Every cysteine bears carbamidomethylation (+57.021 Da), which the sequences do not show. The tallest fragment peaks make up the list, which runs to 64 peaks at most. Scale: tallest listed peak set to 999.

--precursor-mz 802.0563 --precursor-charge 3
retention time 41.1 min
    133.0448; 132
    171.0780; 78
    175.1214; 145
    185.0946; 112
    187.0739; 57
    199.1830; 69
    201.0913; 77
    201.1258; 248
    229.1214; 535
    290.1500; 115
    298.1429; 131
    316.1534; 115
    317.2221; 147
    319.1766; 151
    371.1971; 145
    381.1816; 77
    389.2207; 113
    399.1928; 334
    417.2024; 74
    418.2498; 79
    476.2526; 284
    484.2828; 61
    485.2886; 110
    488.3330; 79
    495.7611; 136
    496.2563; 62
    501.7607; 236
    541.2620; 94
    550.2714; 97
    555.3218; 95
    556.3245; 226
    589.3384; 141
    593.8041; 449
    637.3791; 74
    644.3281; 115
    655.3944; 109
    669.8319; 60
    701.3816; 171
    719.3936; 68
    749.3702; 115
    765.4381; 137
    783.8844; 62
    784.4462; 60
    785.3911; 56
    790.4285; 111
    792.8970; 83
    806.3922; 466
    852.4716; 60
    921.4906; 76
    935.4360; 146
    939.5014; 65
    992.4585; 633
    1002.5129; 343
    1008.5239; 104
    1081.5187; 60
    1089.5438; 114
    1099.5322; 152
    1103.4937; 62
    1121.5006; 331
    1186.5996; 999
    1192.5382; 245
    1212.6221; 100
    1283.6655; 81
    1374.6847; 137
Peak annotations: imm C(cam) (133.04) | y1+ (175.12) | a2+ (199.18) | y2+ (290.15) | int LAEG (371.20) | y3+ (389.22) | y4+ (476.25) | b10-H2O++ (541.26) | b10++ (550.27) | y5+ (589.34) | b6+ (637.38) | y6+ (749.37) | b7+ (765.44) | y7+ (806.39) | b8+ (852.47) | b9-H2O+ (921.49) | y8+ (935.44) | b9+ (939.50) | y9+ (992.46) | b10-H2O+ (1081.52) | b10+ (1099.53) | y10-H2O+ (1103.49) | y10+ (1121.50) | y11+ (1192.54) | b11+ (1212.62) | b12+ (1283.67)
Candidates, best first:
1) IISHSVQSSCLAEGEGCLSVDR: 99%
Mods: only the fixed ones | Monoisotopic mass: 2403.1159 Da | Error: +13.0 ppm | Share of listed intensity explained: 40% | Source protein: Peptide deformylase (def, A0AAW8RAZ5) | Location: 97-118 | Neutral mass: 2403.147 Da

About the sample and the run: Conditions of this sample: material: bacterial cells; medium: meat simulation medium; time: exponential growth phase. The digesting enzyme was trypsin. Instrument used: Q Exactive HF-X. Fragmentation used: HCD.